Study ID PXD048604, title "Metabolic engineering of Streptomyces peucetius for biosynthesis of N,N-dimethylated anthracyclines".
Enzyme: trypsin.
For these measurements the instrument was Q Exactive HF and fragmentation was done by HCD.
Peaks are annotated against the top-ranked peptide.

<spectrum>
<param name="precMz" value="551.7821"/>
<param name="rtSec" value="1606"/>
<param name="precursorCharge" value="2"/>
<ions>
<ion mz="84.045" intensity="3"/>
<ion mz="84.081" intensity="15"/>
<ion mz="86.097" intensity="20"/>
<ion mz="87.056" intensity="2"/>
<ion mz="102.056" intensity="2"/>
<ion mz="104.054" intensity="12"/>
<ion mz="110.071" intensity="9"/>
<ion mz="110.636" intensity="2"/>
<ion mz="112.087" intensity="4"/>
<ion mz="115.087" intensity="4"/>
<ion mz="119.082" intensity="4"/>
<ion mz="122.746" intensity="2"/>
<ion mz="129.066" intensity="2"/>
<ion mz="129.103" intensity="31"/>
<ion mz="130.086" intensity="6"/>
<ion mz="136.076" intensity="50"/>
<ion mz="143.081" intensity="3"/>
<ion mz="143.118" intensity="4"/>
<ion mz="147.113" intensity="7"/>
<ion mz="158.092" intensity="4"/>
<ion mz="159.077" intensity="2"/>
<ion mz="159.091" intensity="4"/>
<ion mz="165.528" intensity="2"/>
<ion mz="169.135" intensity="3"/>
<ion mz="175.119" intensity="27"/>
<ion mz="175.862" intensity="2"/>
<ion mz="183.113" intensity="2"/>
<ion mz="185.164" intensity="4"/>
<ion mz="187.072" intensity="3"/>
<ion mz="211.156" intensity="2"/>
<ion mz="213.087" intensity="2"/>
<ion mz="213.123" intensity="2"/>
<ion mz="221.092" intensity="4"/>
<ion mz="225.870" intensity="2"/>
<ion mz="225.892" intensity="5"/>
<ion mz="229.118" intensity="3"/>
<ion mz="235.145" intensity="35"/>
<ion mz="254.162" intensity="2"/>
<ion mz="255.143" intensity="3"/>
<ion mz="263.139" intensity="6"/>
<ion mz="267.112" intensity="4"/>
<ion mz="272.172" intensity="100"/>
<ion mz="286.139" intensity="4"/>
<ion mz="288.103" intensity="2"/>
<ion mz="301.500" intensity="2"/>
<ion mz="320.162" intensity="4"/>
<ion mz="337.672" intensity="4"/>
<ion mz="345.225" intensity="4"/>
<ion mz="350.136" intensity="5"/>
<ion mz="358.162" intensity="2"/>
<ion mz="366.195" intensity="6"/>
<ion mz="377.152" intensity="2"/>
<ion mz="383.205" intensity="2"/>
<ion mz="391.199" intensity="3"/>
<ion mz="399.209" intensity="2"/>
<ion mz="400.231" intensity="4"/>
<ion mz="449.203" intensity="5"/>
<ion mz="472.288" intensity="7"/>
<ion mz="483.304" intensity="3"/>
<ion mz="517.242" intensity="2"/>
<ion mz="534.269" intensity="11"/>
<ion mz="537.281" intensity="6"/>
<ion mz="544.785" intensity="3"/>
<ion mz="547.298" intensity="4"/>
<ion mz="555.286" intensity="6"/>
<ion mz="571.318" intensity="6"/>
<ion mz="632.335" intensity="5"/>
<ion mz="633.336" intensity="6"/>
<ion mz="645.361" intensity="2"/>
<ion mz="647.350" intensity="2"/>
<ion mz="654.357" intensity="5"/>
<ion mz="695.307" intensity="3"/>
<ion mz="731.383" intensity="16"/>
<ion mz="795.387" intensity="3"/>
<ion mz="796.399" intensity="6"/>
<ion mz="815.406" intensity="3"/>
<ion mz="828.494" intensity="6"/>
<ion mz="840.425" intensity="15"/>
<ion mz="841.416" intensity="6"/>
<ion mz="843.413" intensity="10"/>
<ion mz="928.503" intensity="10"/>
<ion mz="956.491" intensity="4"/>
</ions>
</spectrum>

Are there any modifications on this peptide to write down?
No.

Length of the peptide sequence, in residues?
The peptide is 10 residues long.

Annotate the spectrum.
immonium E-18 = 84.045 | immonium E = 102.056 | immonium R-17 = 112.087 | immonium Y = 136.076 | y1-17 = 158.092 | int(GE-28) = 159.077 | y1 = 175.119 | int(GE) = 187.072 | int(PD) = 213.087 | int(YG) = 221.092 | int(EV) = 229.118 | a2 = 235.145 | y2-18 = 254.162 | y2-17 = 255.143 | b2 = 263.139 | y2 = 272.172 | int(GEV) = 286.139 | b3 = 320.162 | int(YGE) = 350.136 | b4 = 449.203 | y5-18 = 537.281 | y5 = 555.286 | y6 = 654.357 | y8 = 840.425

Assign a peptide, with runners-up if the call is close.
{"VYGEVAPDPR": "99%"}

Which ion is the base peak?
At m/z 272.172: y2, corresponding to the last 2 residues (PR), charge 1+.